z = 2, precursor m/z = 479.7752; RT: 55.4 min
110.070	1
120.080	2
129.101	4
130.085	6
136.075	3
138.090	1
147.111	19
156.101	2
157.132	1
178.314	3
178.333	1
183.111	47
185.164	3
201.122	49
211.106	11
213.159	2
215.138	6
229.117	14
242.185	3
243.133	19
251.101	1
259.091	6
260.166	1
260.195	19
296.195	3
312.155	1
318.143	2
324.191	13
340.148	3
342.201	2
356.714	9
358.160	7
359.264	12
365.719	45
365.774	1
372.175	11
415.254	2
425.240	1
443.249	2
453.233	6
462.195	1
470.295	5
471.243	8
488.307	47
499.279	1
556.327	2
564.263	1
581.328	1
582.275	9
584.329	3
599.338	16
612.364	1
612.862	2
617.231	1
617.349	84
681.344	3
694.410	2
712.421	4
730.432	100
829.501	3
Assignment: EVLEEVLK
Estimated probability: 0.50
Alternative assignments: EVIEEVLK 0.50
Observed mass: 957.536 Da
Fragment matches, assuming the first: [(129.10, "y1-H2O"), (130.09, "y1-NH3"), (147.11, "y1"), (185.16, "int. VL-CO"), (201.12, "a2"), (211.11, "b2-H2O"), (213.16, "int. VL"), (215.14, "int. LE-CO"), (229.12, "b2"), (242.19, "y2-H2O"), (243.13, "int. LE"), (259.09, "int. EE"), (260.20, "y2"), (324.19, "b3-H2O"), (340.15, "int. EEV-H2O"), (342.20, "b3"), (356.71, "y6-H2O++"), (358.16, "int. EEV"), (359.26, "y3"), (365.72, "y6++"), (372.18, "int. LEE"), (415.25, "y7++"), (443.25, "a4"), (453.23, "b4-H2O"), (470.30, "y4-H2O"), (471.24, "b4"), (488.31, "y4"), (582.28, "b5-H2O"), (599.34, "y5-H2O"), (617.35, "y5"), (681.34, "b6-H2O"), (712.42, "y6-H2O"), (730.43, "y6"), (829.50, "y7")]

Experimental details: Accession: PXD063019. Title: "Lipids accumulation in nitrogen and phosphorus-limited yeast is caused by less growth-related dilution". Species listed for the study: Yarrowia lipolytica and Rhodotorula toruloides. Conditions of this sample: strain: IFO0880; material: cells; method: label-free data-dependent acquisition, Orbitrap Fusion Lumos. Digested with trypsin. Peptides were fragmented with HCD.